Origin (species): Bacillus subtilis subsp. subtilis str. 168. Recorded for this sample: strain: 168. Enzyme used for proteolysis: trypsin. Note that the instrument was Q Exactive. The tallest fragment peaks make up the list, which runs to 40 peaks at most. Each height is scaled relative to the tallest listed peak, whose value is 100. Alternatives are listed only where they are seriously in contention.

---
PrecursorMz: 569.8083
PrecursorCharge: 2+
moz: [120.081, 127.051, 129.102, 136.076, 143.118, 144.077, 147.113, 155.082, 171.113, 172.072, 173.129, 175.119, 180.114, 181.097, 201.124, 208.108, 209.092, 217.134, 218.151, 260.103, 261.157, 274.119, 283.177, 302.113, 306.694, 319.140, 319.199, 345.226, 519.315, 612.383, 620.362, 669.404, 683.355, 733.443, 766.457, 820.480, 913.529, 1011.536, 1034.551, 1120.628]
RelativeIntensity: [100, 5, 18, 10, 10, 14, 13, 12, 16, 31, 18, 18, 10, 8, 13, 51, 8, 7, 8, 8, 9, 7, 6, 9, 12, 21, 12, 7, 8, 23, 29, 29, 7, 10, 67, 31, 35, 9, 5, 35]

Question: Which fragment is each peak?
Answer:
mz,ion
147.113,y(1)+ +K
218.151,y(2)+ +A
319.199,y(3)+ +T
519.315,y(5)+ +SL
620.362,y(6)+ +T
733.443,y(7)+ +I
820.480,y(8)+ +S
172.072,b(2)+ +NG
319.140,b(3)+ +F
129.102,y(1)-H2O+
201.124,y(2)-NH3+
302.113,b(3)-NH3+
144.077,a(2)+
120.081,immonium F

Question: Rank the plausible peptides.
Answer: NGFSITSLTAK
P(correct): 0.99

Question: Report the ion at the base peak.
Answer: It is immonium F at m/z 120.081: the immonium ion of phenylalanine.

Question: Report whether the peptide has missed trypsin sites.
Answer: None present.

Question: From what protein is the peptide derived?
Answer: Uncharacterized HTH-type transcriptional regulator YdhC (ydhC, O05494), residues 70 to 80.